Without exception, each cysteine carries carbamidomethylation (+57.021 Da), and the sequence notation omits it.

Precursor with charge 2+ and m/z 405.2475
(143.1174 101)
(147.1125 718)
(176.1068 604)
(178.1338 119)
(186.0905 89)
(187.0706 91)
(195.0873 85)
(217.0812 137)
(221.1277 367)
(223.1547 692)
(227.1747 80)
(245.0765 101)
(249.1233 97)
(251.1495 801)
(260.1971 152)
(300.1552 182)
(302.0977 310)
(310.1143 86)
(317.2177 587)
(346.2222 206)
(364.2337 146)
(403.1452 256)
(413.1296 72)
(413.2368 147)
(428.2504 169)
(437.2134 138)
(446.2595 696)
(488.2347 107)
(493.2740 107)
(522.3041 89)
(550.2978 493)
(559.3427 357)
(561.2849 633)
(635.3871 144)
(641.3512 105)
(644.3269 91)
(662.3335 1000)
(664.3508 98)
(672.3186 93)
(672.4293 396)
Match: HILEGLK
Conf.: probable
Competing matches: HLIEGIK - unlikely
Theoretical neutral mass: 808.4807 Da; Share of listed intensity explained: 56%; Measured neutral mass: 808.480 Da; Order taken from the database: none
Peak annotations (top candidate): 147.1125 y1; 187.0706 int EG; 223.1547 a2; 227.1747 int IL; 251.1495 b2; 260.1971 y2; 300.1552 int LEG; 317.2177 y3; 346.2222 b3-H2O; 364.2337 b3; 413.2368 int ILEG; 428.2504 y4-H2O; 446.2595 y4; 493.2740 b4; 522.3041 a5; 550.2978 b5; 559.3427 y5; 672.4293 y6

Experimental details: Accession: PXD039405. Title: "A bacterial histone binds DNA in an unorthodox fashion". Sample details: organism: Bdellovibrio bacteriovorus; material: cells; extract: whole cell extract; method: Q Exactive, HCD, 120 min gradient. The enzyme used for digestion was trypsin. MS2 fragmentation method: HCD.